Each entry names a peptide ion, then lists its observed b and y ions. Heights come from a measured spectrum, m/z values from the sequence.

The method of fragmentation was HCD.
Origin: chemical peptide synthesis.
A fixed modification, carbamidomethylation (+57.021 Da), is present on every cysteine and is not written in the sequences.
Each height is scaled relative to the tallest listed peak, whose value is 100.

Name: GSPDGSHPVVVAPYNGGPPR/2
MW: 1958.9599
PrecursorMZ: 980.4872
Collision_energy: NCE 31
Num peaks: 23
357.140 3 b4
369.224 3 y3
426.246 1 y4
483.267 2 y5
501.194 2 b6
597.310 2 y6
638.253 34 b7
661.864 2 y13 2+
730.394 6 y14 2+
735.306 3 b8
802.421 8 y16 2+
834.374 6 b9
857.426 24 y8
908.460 11 y18 2+
928.464 27 y9
933.442 8 b10
1027.532 21 y10
1032.511 7 b11
1103.548 5 b12
1126.600 16 y11
1225.669 8 y12
1322.722 100 y13
1459.781 3 y14

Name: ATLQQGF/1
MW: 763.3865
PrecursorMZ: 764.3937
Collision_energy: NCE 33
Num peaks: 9
166.086 100 y1
173.092 54 b2
223.108 90 y2
286.176 22 b3
351.166 61 y3
414.235 88 b4
479.225 22 y4
542.293 37 b5
599.315 17 b6

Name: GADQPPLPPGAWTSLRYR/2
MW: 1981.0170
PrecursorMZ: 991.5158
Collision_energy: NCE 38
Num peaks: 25
129.066 12 b2
175.119 28 y1
244.093 53 b3
338.182 11 y2
372.151 16 b4
469.204 11 b5
494.283 2 y3
566.257 6 b6
603.823 25 y10 2+
652.349 100 y11 2+
679.341 10 b7
694.399 6 y5
708.891 2 y12 2+
757.417 19 y13 2+
795.447 3 y6
805.944 64 y14 2+
869.973 36 y15 2+
927.487 3 y16 2+
1052.564 2 y8
1109.585 2 y9
1206.638 18 y10
1303.691 50 y11
1416.775 3 y12
1513.827 11 y13
1610.880 5 y14

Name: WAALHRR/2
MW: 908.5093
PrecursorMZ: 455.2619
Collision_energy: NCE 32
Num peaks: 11
175.119 100 y1
258.124 35 b2
326.704 19 y5 2+
329.161 25 b3
331.220 7 y2
362.222 31 y6 2+
368.206 9 b6 2+
468.279 8 y3
652.400 12 y5
723.437 17 y6
735.405 19 b6

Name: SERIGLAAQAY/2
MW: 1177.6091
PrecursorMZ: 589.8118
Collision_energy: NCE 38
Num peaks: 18
182.081 100 y1
217.082 4 b2
253.118 35 y2
328.690 2 b6 2+
364.208 11 b7 2+
373.183 19 b3
381.177 1 y3
399.727 6 b8 2+
486.267 3 b4
499.275 4 b10 2+
543.289 10 b5
546.296 2 y10 2+
656.373 33 b6
727.410 81 b7
798.447 62 b8
926.505 43 b9
962.542 1 y9
997.543 7 b10

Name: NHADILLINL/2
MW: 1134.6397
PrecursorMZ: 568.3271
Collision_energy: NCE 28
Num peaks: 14
132.102 5 y1
246.145 38 y2
252.109 4 b2
323.146 3 b3
332.674 4 b6 2+
359.229 6 y3
389.216 9 b7 2+
438.173 6 b4
445.758 3 b8 2+
551.257 20 b5
664.341 66 b6
777.425 100 b7
890.509 32 b8
1004.552 5 b9

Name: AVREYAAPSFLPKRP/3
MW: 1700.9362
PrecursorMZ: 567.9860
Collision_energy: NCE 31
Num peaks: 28
116.071 5 y1
249.163 20 y4 2+
272.172 3 y2
305.705 6 y5 2+
310.164 1 b5 2+
327.214 1 b3
345.682 3 b6 2+
379.240 4 y6 2+
381.201 3 b7 2+
400.267 8 y3
422.756 5 y7 2+
429.727 5 b8 2+
456.257 1 b4
471.282 43 y8 2+
473.243 4 b9 2+
497.319 100 y4
506.801 4 y9 2+
546.777 2 b10 2+
610.404 22 y5
619.320 6 b5
690.357 27 b6
757.472 18 y6
761.394 77 b7
844.504 24 y7
941.557 19 y8
945.479 16 b9
1092.547 18 b10
1205.631 4 b11